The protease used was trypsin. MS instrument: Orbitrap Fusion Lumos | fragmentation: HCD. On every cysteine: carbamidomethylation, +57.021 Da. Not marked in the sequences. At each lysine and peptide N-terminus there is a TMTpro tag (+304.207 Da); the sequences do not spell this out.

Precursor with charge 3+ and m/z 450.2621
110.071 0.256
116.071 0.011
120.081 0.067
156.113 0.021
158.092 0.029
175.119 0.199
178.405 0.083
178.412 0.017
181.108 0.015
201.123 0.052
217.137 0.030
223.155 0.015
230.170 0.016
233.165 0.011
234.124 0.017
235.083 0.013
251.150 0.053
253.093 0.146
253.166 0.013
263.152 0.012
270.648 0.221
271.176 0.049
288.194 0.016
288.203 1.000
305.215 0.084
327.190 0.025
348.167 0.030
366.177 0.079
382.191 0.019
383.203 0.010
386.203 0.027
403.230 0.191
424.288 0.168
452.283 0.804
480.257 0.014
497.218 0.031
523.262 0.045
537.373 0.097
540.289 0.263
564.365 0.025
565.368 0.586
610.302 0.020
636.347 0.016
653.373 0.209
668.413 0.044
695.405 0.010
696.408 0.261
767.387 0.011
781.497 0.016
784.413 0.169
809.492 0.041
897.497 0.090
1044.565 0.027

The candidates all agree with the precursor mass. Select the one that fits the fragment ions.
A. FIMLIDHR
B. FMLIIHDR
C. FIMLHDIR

C - FIMLHDIR.

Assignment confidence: almost certain, 99%
Peak annotations: 110.071 (immonium H), 120.081 (immonium F), 158.092 (y1-NH3), 175.119 (y1), 223.155 (internal LH-CO), 251.150 (internal LH), 253.093 (internal HD), 270.648 (y4++), 271.176 (y2-NH3), 288.203 (y2), 305.215 (whole tag), 327.190 (y5++), 366.177 (internal LHD), 382.191 (internal MLH), 386.203 (y3-NH3), 403.230 (y3), 424.288 (a1), 452.283 (b1), 497.218 (internal MLHD), 523.262 (y4-NH3), 537.373 (a2), 540.289 (y4), 565.368 (b2), 636.347 (y5-NH3), 653.373 (y5), 668.413 (a3), 696.408 (b3), 767.387 (y6-NH3), 781.497 (a4), 784.413 (y6), 809.492 (b4), 897.497 (y7)